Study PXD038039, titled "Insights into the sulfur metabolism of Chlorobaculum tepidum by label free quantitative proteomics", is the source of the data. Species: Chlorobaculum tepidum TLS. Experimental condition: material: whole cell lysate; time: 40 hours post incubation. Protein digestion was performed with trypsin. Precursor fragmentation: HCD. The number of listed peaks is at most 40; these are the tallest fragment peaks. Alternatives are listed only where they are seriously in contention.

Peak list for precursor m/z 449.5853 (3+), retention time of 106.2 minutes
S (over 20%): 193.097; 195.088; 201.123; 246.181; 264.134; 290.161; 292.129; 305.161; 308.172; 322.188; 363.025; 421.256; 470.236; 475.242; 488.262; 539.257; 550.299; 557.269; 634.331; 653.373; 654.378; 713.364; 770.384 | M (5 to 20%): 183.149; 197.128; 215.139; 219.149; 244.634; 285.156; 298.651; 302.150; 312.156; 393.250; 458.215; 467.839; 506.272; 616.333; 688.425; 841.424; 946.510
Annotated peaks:
475.242,b4
246.181,y2
688.425,y6
458.215,b4-NH3
Candidate sequences:
  GRFNPSDTLLVK [medium]
  RTPDSLNGIFVK [very low]
Observed mass: 1345.734 Da
Apparently also in the isolation window: HGIPTAGYEVFR [z=3] - b2 195.088, b3 308.172, y2 322.188, y3 421.256, b5 506.272, y4 550.299, b7 634.331, y5 713.364, y6 770.384, y7 841.424